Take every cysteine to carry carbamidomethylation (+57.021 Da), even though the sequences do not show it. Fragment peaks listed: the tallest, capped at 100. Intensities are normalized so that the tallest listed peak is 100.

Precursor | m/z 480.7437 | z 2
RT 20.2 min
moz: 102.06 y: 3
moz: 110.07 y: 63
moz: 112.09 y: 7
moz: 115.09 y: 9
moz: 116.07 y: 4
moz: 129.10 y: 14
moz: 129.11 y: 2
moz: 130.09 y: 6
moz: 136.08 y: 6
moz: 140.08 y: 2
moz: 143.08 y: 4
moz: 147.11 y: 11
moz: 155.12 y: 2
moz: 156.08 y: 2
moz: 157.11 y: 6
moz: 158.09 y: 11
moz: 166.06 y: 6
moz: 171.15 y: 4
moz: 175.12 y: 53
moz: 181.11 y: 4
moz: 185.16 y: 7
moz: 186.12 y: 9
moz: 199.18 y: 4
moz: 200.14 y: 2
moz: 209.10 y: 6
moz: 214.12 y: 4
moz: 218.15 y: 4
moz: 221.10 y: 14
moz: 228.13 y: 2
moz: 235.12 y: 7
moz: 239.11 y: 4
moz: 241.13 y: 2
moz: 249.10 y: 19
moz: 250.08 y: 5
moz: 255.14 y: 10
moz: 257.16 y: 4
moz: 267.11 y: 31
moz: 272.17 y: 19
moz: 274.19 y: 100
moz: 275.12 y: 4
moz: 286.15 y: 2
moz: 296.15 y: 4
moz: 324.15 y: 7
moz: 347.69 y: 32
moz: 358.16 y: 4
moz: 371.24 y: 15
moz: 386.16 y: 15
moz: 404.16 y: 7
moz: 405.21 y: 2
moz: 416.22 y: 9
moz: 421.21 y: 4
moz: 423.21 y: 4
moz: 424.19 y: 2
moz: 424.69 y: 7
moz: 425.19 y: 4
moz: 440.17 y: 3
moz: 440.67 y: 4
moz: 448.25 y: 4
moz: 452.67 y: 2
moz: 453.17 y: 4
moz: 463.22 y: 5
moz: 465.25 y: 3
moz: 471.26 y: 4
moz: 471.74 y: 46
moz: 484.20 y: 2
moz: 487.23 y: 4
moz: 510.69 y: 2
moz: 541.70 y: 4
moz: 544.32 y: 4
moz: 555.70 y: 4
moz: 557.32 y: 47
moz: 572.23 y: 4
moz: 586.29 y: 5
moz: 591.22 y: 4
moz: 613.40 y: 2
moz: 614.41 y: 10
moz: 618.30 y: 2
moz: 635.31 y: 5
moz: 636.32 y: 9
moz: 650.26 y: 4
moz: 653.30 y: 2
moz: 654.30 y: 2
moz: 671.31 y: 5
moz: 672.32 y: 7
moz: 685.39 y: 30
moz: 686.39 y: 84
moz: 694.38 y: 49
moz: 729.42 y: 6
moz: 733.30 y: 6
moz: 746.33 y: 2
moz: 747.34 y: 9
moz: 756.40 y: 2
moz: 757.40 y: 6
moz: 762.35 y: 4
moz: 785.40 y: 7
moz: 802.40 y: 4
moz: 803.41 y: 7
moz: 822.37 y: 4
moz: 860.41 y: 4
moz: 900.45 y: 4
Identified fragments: [(102.06, "a1"), (110.07, "Imm-H"), (112.09, "Imm-R-NH3"), (157.11, "y1-H2O"), (158.09, "y1-NH3"), (175.12, "y1"), (239.11, "a2"), (249.10, "b2-H2O"), (255.14, "y2-NH3"), (267.11, "b2"), (272.17, "y2"), (275.12, "int. HH"), (324.15, "int. HW"), (347.69, "y5++"), (371.24, "y3"), (386.16, "b3-H2O"), (423.21, "int. HWV"), (557.32, "y4"), (572.23, "b4-H2O"), (671.31, "b5-H2O"), (694.38, "y5")]
Top hit: EHHWVPR
Probability: 0.99
Calculated mass: 959.4726 Da; Precursor mass error: +0.3 ppm; Protein: Eukaryotic translation initiation factor 4 gamma 2 (EIF4G2, P78344); Species: Homo sapiens; Order not shown by the fragments: E1-H2

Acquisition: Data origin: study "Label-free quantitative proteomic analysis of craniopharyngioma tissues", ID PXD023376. Organism of origin: Homo sapiens. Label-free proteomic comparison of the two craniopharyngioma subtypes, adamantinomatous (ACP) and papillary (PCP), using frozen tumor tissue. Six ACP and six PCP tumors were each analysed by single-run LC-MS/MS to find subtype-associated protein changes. The sample: material: tumor tissue; clinical group: adamantinomatous craniopharyngioma. The protein sample was treated with trypsin for digestion. For these measurements the instrument was Q Exactive Plus and fragmentation was done by HCD.